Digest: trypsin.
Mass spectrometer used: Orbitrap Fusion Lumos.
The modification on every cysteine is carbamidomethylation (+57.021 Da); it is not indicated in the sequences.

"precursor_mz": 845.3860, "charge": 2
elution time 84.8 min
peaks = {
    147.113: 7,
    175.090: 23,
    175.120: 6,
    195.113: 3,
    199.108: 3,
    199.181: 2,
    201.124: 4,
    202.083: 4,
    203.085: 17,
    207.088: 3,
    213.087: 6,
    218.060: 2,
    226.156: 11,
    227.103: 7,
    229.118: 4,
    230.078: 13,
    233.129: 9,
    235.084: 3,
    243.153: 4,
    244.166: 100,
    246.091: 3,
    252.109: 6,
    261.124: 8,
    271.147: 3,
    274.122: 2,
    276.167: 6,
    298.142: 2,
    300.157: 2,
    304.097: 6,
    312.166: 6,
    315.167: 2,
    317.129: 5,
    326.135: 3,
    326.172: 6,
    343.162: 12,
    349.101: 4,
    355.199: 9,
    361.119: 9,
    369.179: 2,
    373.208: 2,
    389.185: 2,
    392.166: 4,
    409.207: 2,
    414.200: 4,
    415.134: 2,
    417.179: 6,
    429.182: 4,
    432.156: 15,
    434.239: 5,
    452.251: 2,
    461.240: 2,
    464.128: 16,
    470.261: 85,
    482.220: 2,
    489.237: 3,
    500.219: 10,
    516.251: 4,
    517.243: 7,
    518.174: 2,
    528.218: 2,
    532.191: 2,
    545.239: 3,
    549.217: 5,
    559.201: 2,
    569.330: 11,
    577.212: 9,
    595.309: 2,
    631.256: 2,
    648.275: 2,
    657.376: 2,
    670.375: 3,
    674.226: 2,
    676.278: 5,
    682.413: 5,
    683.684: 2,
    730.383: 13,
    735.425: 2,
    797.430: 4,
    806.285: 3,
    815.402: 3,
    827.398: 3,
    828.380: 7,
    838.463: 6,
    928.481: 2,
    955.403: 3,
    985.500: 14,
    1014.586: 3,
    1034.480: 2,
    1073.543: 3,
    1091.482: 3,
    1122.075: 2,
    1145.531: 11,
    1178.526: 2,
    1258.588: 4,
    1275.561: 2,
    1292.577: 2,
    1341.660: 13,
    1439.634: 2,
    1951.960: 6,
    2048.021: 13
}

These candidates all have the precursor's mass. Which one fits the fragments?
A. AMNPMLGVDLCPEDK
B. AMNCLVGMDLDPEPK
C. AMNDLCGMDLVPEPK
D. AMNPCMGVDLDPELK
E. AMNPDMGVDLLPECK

AMNDLCGMDLVPEPK, option C. Looking at matched b and y ions, we get 5 for A, 6 for B, 13 for C, 4 for D and 3 for E.

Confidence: 0.99
Ion assignments: 244.166 is y2; 470.261 is y4; 175.090 is a2; 203.085 is b2; 464.128 is int CGMD; 432.156 is b4; 985.500 is y9; 230.078 is int ND; 343.162 is int NDL; 226.156 is y2-H2O; 1145.531 is y10; 569.330 is y5; 355.199 is y3-H2O; 361.119 is int MND; 517.243 is a5; 147.113 is y1; 227.103 is int PE; 326.172 is int VPE; 304.097 is int GMD; 417.179 is int GMDL; 682.413 is y6; 317.129 is b3; 202.083 is int ND-CO; 229.118 is int DL; 201.124 is int DL-CO; 349.101 is int CGM; 545.239 is b5; 246.091 is int MN; 199.108 is int PE-CO; 274.122 is int LC; 928.481 is y8; 373.208 is y3; 218.060 is int CG; 528.218 is b5-NH3; 452.251 is y4-H2O